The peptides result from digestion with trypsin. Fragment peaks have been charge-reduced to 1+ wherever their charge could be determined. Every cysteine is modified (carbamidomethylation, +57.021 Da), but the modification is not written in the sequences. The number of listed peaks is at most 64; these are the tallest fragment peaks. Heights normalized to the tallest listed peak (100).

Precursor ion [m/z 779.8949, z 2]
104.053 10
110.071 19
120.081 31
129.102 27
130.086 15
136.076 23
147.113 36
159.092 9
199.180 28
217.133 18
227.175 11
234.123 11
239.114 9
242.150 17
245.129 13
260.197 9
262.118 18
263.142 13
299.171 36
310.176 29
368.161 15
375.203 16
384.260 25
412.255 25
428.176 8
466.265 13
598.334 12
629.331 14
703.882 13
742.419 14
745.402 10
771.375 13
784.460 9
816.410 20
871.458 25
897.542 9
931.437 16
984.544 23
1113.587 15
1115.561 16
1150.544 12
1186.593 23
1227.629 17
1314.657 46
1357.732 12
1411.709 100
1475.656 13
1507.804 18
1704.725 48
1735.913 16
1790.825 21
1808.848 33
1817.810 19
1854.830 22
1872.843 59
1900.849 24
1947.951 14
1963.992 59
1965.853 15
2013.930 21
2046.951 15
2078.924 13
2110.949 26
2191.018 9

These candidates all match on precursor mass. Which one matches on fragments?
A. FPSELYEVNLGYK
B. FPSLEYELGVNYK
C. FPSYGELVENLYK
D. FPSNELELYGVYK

Final answer: D, FPSNELELYGVYK.

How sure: very high
Annotated peaks:
120.081,imm. F
129.102,y_1-H2O
130.086,y_1-NH3
136.076,imm. Y
147.113,y_1
217.133,a_2
245.129,b_2
310.176,y_2
428.176,internal PSNE
466.265,y_4
629.331,y_5
742.419,y_6
771.375,precursor-NH3^2
871.458,y_7
984.544,y_8
1113.587,y_9
1150.544,b_10
1227.629,y_10
1314.657,y_11
1411.709,y_12